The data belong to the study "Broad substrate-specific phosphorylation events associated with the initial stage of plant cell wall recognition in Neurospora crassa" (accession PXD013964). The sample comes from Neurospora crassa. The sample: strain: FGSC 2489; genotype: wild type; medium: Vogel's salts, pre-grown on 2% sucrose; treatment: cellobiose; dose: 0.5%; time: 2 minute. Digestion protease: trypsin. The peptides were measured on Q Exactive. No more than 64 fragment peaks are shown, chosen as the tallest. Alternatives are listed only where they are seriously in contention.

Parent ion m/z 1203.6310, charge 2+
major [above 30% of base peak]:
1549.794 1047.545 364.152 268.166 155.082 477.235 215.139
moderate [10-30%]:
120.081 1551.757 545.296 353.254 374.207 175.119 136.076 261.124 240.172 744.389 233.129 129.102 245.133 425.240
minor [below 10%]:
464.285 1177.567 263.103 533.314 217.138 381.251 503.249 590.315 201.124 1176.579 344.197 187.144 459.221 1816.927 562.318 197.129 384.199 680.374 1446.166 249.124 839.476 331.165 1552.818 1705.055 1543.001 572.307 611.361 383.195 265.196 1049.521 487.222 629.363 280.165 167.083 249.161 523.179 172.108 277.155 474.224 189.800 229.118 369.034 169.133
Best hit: LTFDLPGIPYLEPC[Carbamidomethyl]FANVALR (strong, 90%)
Elemental formula: C113H172N26O30S
Precursor mass error: +0.9 ppm
Backbone bonds with an ion: 8 of 20
From protein: gamma-glutamylcyclotransferase (NCU00741, Q7SED7)
Residues the ladder does not order: L1-T2, F3-D4, P6-G7, P9-L11, P13-L20
Identified fragments:
y13	1549.794
y9	1047.545
int(TFD)	364.152
int(LPG)	268.166
int(PG)	155.082
b4	477.235
b2	215.139
Imm-F	120.081
int(IPY)	374.207
y1	175.119
Imm-Y	136.076
int(PY)	261.124
b7	744.389
int(PY-CO)	233.129
int(FD)	263.103
int(LPGI)	381.251
int(PYLE)	503.249
b5	590.315
int(DL-CO)	201.124
y10	1176.579
b3-H2O	344.197
a2	187.144
b4-H2O	459.221
y16	1816.927
b2-H2O	197.129
int(TF)	249.124
b8-H2O	839.476
b5-H2O	572.307
int(DLPG)	383.195
int(YL-CO)	249.161
int(YL)	277.155
int(DL)	229.118